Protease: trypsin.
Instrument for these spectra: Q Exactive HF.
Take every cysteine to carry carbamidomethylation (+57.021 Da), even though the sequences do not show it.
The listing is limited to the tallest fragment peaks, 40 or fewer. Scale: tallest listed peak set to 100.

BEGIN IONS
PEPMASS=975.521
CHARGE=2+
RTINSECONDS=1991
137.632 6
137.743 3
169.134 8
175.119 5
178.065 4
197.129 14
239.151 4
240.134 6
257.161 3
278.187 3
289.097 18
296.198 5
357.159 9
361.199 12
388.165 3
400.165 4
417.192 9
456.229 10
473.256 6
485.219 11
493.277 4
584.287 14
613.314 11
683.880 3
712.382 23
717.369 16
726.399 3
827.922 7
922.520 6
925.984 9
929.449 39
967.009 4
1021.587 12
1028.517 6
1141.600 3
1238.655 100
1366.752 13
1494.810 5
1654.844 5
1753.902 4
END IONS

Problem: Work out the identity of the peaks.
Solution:
a2+: 169.134
y1+: 175.119
b2+: 197.129
internal QK: 257.161
b3-H2O+: 278.187
internal CQ: 289.097
b3+: 296.198
internal PVC: 357.159
y2+: 361.199
internal VCQ: 388.165
internal CQK: 417.192
b4+: 456.229
internal PVCQ: 485.219
b5+: 584.287
internal PVCQK: 613.314
y11++: 683.880
b6+: 712.382
y5+: 717.369
y13++: 827.922
b8+: 922.520
y15++: 925.984
y7+: 929.449
precursor-NH3++: 967.009
b9+: 1021.587
y8+: 1028.517
y9+: 1141.600
y10+: 1238.655
y11+: 1366.752
y12+: 1494.810
y13+: 1654.844
y14+: 1753.902

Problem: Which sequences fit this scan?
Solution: VPVCQKPLVPDQVEWR (firm, 99%)